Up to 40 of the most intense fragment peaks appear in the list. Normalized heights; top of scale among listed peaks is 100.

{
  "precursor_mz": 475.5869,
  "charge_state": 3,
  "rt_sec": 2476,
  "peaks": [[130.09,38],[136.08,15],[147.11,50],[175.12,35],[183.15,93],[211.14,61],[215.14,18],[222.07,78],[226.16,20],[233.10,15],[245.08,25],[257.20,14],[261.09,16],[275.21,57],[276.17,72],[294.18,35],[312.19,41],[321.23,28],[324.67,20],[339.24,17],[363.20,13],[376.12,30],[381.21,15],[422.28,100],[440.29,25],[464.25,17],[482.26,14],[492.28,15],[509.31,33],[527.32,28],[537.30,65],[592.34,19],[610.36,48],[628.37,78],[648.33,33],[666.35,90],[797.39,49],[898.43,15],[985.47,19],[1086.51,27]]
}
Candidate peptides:
  KPLTSTMEDFKK: 99%
Modified residues: none
Elemental formula: C63H105N15O20S
Monoisotopic mass: 1423.7381 Da
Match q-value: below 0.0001
Source protein: Homoserine dehydrogenase (KK1_011356, A0A151TDL9)
Measured neutral mass: 1423.739 Da
Residues whose order the peaks leave open: K1-P2
Identified fragments: 130.09 y1-NH3; 147.11 y1; 183.15 internal-PL-CO; 211.14 internal-PL; 215.14 internal-LT; 226.16 b2; 233.10 internal-TM; 245.08 internal-ED; 257.20 y2-H2O; 261.09 internal-ME; 275.21 y2; 276.17 internal-FK; 294.18 internal-PLT-H2O; 312.19 internal-PLT; 321.23 b3-H2O; 324.67 y5-H2O++; 339.24 b3; 376.12 internal-MED; 422.28 y3; 440.29 b4; 509.31 b5-H2O; 527.32 b5; 537.30 y4; 610.36 b6-H2O; 628.37 b6; 648.33 y5-H2O; 666.35 y5; 797.39 y6; 898.43 y7; 985.47 y8; 1086.51 y9

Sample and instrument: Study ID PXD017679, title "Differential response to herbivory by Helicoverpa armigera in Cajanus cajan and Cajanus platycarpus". Species: Cajanus cajan. Experimental condition: material: leaf. Proteins were proteolysed with trypsin. Instrument | Q Exactive HF.